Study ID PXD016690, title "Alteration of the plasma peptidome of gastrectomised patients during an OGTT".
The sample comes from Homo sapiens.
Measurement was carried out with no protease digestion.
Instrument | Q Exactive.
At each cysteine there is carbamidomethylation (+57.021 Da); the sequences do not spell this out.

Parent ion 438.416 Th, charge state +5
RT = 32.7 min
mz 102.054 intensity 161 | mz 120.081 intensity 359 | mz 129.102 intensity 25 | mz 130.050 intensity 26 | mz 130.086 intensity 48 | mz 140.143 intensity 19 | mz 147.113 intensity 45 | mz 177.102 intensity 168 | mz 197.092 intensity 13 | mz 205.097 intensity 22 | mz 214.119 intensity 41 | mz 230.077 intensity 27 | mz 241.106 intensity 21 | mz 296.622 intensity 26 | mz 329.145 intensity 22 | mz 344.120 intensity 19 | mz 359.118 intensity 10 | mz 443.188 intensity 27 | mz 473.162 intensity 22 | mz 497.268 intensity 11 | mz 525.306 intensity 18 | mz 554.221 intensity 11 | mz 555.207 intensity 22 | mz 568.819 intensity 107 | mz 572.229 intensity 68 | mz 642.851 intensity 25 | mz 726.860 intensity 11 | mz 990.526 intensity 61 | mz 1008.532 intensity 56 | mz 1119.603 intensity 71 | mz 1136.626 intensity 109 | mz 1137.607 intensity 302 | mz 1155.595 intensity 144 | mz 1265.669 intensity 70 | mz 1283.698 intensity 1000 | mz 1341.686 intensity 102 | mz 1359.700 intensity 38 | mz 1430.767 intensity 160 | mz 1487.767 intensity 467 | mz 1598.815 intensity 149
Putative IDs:
1) VNDNEEGFFSARGHRPLDK (confident)
PTMs: none
Intensity explained: 66%
Bonds covered: 9 of 18
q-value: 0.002
Protein: Fibrinogen beta chain (FGB, P02675)
Location: 33-51
Measured neutral mass: 2187.044 Da
Order not shown by the fragments: V1-N2, E6-G7, A11-D18
Labelled peaks: 1283.698 y11, 120.081 immonium F, 177.102 int GF-CO, 102.054 immonium E, 1430.767 y12, 1598.815 y14-H2O, 1136.626 y10, 568.819 y10++, 1119.603 y10-NH3, 572.229 b5, 130.086 y1-NH3, 147.113 y1, 214.119 b2, 443.188 b4, 230.077 int ND, 129.102 y1-H2O, 205.097 int GF, 473.162 int NDNE, 329.145 b3, 555.207 b5-NH3, 344.120 int NDN, 525.306 y9++, 197.092 b2-NH3, 554.221 b5-H2O, 359.118 int DNE